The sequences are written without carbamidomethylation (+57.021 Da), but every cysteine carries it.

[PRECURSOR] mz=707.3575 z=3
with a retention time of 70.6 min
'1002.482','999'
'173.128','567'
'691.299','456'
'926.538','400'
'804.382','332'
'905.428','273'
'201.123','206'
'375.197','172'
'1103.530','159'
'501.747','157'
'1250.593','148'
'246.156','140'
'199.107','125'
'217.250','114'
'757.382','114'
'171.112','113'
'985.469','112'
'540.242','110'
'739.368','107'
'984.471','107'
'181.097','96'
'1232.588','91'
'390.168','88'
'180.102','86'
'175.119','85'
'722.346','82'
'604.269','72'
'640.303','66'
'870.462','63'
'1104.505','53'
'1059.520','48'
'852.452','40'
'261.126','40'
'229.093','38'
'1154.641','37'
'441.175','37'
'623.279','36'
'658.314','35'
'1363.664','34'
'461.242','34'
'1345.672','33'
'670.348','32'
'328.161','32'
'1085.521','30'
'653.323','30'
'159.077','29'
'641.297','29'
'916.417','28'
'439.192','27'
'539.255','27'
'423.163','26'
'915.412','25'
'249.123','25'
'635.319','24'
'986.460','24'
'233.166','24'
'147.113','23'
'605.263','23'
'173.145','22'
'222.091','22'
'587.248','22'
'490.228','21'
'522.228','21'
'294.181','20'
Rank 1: TITGANGGVVFTPTISNDEAR
Estimated confidence: very high
Error: -1.8 ppm; Bonds covered: 11 of 20; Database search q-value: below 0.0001; Species: Streptococcus mutans; Neutral mass: 2119.051 Da
What each peak is:
159.077  internal TG
171.112  internal TP-CO
173.128  internal IS-CO
175.119  y1
181.097  internal TP-H2O
199.107  internal TP
201.123  internal IS
229.093  internal NGG
246.156  y2
249.123  internal FT
328.161  internal NGGV
375.197  y3
490.228  y4
501.747  y9++
587.248  y5-NH3
604.269  y5
691.299  y6
804.382  y7
852.452  b10-H2O
870.462  b10
905.428  y8
984.471  y9-H2O
985.469  y9-NH3
1002.482  y9
1085.521  y10-H2O
1103.530  y10
1232.588  y11-H2O
1250.593  y11

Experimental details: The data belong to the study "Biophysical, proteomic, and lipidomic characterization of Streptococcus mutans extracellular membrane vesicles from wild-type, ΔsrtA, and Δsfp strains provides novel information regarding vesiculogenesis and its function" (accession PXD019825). The sample originates from Streptococcus mutans serotype C. Experimental condition: material: cytoplasmic membrane; medium: Terleckyj defined medium; genotype: sfp deletion. Digested with trypsin. The instrument used was Q Exactive HF.